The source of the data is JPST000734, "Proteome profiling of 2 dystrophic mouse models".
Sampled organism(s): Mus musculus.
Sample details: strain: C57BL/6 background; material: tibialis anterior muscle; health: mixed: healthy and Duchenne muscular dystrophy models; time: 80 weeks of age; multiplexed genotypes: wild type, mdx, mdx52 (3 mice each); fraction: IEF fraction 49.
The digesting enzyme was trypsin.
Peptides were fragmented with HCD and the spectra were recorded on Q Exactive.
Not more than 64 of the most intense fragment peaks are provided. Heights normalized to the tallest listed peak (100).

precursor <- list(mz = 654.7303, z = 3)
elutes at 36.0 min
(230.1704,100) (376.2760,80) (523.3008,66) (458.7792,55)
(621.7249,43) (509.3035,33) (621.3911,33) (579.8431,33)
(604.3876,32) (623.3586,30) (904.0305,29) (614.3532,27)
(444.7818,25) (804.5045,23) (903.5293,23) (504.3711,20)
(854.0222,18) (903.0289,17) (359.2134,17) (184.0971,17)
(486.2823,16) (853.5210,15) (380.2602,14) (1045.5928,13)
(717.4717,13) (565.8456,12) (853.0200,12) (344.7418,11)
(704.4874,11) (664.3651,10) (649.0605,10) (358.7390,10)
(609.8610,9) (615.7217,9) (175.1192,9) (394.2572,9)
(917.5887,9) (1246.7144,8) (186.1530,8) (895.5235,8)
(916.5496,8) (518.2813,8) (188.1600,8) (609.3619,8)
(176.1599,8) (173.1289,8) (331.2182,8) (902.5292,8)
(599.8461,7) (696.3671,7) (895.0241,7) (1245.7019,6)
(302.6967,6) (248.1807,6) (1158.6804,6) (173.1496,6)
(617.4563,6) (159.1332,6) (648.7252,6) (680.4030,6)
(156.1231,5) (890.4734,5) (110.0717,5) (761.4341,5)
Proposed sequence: [TMT6plex]-EK[TMT6plex]AEELSLK[Succinyl]K[TMT6plex]
Estimated confidence: 90%
Modified residues: a TMT 6/10/11-plex tag on the N-terminus, a TMT 6/10/11-plex tag on K2, succinylation on K9 and a TMT 6/10/11-plex tag on K10
Molecular formula: C79[13C]12H155N16[15N]3O27
Monoisotopic mass: 1961.1653 Da
Mass error: +1.9 ppm
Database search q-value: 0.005
From protein: Myomesin-1 (Myom1, Q62234)
Location: 228-237
Taxon: Mus musculus
Neutral mass: 1961.169 Da
Ion assignments:
230.1704  whole tag
302.6967  y(2)(2+)
331.2182  a(1)
358.7390  b(2)(2+)
359.2134  b(1)
376.2760  y(1)
394.2572  b(3)(2+)
458.7792  b(4)(2+)
523.3008  b(5)(2+)
579.8431  b(6)(2+)
604.3876  y(2)
614.3532  b(7)-18(2+)
623.3586  b(7)(2+)
648.7252  p-18(3+)
649.0605  p-17(3+)
717.4717  y(3)
804.5045  y(4)
916.5496  b(4)
917.5887  y(5)
1045.5928  b(5)
1158.6804  b(6)
1245.7019  b(7)
1246.7144  y(8)